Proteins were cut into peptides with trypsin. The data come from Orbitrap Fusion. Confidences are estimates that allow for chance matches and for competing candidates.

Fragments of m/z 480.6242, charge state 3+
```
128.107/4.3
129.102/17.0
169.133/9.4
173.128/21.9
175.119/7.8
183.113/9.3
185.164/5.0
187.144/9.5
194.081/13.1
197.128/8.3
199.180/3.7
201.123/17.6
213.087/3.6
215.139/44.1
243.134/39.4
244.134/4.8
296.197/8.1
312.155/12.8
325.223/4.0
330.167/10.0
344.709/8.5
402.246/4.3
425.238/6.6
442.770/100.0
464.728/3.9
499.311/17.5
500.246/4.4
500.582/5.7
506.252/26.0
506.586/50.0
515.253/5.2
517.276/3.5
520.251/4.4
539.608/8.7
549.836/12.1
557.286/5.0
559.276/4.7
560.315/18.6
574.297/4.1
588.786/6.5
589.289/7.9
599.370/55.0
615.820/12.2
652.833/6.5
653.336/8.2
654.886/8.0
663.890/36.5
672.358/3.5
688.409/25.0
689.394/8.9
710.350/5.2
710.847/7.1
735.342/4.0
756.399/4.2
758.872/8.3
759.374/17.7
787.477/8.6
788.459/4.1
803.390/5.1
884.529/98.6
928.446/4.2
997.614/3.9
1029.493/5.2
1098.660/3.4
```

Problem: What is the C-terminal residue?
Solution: R, that is, arginine.

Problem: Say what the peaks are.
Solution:
m/z 169.13: int. PV-CO
m/z 173.13: int. VT-CO
m/z 175.12: y1
m/z 183.11: int. VT-H2O
m/z 197.13: int. PV
m/z 201.12: int. VT
m/z 215.14: a2
m/z 243.13: b2
m/z 312.16: int. EVT-H2O
m/z 325.22: int. PVK
m/z 330.17: int. EVT
m/z 344.71: y6(2+)
m/z 425.24: b4-H2O
m/z 442.77: y8(2+)
m/z 499.31: y9(2+)
m/z 549.84: y10(2+)
m/z 560.32: y5
m/z 599.37: y11(2+)
m/z 654.89: y12-H2O(2+)
m/z 663.89: y12(2+)
m/z 688.41: y6
m/z 787.48: y7
m/z 884.53: y8
m/z 997.61: y9
m/z 1098.66: y10

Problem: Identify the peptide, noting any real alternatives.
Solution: IEVTIPVKGNTIR (99%)

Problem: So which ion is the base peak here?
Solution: What appears at m/z 442.770 is y8(2+), namely the last 8 residues (PVKGNTIR), charge 2+.

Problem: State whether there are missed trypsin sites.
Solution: 1 skipped, after K8.